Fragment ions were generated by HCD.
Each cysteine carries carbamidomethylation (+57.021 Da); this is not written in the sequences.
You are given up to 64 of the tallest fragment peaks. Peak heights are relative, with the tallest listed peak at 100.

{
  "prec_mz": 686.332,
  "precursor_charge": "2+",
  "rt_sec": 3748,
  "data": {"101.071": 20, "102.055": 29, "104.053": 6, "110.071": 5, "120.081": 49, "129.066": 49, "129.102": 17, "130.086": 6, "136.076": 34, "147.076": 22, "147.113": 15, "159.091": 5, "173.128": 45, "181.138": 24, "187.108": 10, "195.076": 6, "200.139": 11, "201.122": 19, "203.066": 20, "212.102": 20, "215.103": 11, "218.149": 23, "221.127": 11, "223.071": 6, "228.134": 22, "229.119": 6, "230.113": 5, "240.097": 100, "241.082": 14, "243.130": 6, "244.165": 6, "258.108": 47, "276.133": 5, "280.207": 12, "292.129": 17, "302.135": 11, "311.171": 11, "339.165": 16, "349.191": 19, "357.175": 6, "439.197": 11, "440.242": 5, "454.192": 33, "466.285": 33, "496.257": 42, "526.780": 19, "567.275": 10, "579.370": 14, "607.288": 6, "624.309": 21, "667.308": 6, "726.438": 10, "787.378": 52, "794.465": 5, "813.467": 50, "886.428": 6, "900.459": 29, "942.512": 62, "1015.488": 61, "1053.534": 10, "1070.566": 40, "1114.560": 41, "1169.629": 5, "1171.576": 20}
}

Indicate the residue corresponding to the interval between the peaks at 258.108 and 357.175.
Difference 99.067, in line with valine (V) (residue mass 99.068).

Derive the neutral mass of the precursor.
It is 1370.649 Da, since (m/z − 1.00728) × 2 gives that value.

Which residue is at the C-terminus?
The residue is lysine (K).

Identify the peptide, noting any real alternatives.
EQVDLYQFMAK (prob. 0.99)

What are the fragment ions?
{"b(2)-H2O": 240.097, "y(8)": 1015.488, "y(6)": 787.378, "immonium F": 120.081, "b(2)": 258.108, "y(4)": 496.257, "y(9)": 1114.560, "immonium Y": 136.076, "b(4)-H2O": 454.192, "a(1)": 102.055, "y(7)": 900.459, "y(2)": 218.149, "int(QV)": 228.134, "y(5)": 624.309, "immonium Q": 101.071, "y(2)-NH3": 201.122, "y(3)": 349.191, "y(1)-H2O": 129.102, "int(YQ)": 292.129, "b(3)-H2O": 339.165, "y(1)": 147.113, "b(2)-NH3": 241.082, "int(YQF)": 439.197, "y(2)-H2O": 200.139, "int(VD)": 215.103, "b(5)-H2O": 567.275, "int(VD-CO)": 187.108, "b(3)": 357.175, "y(5)-NH3": 607.288, "int(DL)": 229.119, "y(1)-NH3": 130.086, "immonium M": 104.053, "a(2)": 230.113, "int(QF)": 276.133}